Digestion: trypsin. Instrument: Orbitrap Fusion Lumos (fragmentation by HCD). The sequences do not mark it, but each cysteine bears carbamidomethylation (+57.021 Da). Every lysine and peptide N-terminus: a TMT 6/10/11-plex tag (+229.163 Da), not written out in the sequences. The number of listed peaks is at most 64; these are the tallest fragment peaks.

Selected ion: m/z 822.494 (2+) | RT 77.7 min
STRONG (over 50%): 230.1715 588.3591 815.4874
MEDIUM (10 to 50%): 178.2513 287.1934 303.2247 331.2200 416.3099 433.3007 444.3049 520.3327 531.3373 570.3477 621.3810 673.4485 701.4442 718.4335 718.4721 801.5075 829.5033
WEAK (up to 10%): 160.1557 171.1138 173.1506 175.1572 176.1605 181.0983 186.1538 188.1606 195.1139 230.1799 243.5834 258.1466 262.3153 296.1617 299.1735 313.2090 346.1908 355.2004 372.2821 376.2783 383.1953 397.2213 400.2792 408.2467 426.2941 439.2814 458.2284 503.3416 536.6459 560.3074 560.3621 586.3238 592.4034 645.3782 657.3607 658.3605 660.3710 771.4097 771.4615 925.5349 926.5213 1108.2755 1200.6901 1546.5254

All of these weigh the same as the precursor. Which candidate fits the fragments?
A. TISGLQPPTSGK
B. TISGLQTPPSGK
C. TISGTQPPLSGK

A: TISGLQPPTSGK. Matching the b and y ions to the spectrum gives 14 for A, 12 for B and 8 for C.

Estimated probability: 99%
Peak assignments:
171.1138,GL internal
195.1139,PP internal
230.1715,tag ion
258.1466,ISG internal
296.1617,PPT internal
299.1735,GLQ internal
303.2247,a1+
331.2200,b1+
376.2783,y1+
383.1953,PPTS internal
408.2467,y6++
416.3099,a2+
426.2941,b2-H2O+
433.3007,y2+
444.3049,b2+
503.3416,a3+
520.3327,y3+
531.3373,b3+
560.3621,a4+
570.3477,b4-H2O+
588.3591,b4+
621.3810,y4+
673.4485,a5+
701.4442,b5+
718.4335,y5+
801.5075,a6+
815.4874,y6+
829.5033,b6+
925.5349,y7-H2O+
926.5213,y7-NH3+
1200.6901,y10+